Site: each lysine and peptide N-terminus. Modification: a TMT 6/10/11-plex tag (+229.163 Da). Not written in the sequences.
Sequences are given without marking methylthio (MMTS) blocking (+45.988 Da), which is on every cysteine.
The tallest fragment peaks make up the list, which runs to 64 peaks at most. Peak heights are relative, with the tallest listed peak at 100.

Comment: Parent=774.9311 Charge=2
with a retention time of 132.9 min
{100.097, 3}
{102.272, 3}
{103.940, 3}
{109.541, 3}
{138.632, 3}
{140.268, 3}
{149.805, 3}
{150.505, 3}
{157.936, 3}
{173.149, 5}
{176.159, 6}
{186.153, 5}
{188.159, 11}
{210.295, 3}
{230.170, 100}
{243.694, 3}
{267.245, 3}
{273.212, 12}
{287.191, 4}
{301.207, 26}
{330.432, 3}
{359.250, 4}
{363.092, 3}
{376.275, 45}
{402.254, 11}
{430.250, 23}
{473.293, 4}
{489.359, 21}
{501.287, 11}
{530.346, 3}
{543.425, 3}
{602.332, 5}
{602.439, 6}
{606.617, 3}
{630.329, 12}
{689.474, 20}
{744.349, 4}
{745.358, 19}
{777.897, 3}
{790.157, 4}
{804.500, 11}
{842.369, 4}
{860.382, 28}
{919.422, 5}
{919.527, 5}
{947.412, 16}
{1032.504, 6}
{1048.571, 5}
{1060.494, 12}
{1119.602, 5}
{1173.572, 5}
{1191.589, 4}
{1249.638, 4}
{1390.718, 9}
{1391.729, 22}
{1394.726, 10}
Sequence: AEAEDDSILK (confidence 99%)
Modifications: only the fixed ones; Formula: C61[13C]8H115N13[15N]2O24; Theoretical neutral mass: 1547.8448 Da; From protein: ATP synthase F(0) complex subunit e, mitochondrial (LOC108178113, G1U6B4); Taxon: Oryctolagus cuniculus; Neutral mass: 1547.848 Da
What each peak is:
230.170  whole tag
273.212  a1+
301.207  b1+
359.250  y1-NH3+
376.275  y1+
402.254  a2+
430.250  b2+
473.293  a3+
489.359  y2+
501.287  b3+
602.332  a4+
602.439  y3+
630.329  b4+
689.474  y4+
745.358  b5+
804.500  y5+
842.369  b6-H2O+
860.382  b6+
919.422  a7+
919.527  y6+
947.412  b7+
1032.504  a8+
1048.571  y7+
1060.494  b8+
1119.602  y8+
1173.572  b9+

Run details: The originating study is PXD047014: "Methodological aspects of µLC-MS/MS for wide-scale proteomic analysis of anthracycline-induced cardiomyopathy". The analysed material came from Oryctolagus cuniculus. Recorded for this sample: strain: New Zealand White; material: left ventricular myocardium; tmt channels: daunorubicin-treated and saline control, 3 animals each. The protease used was trypsin. Acquired on Q Exactive with HCD.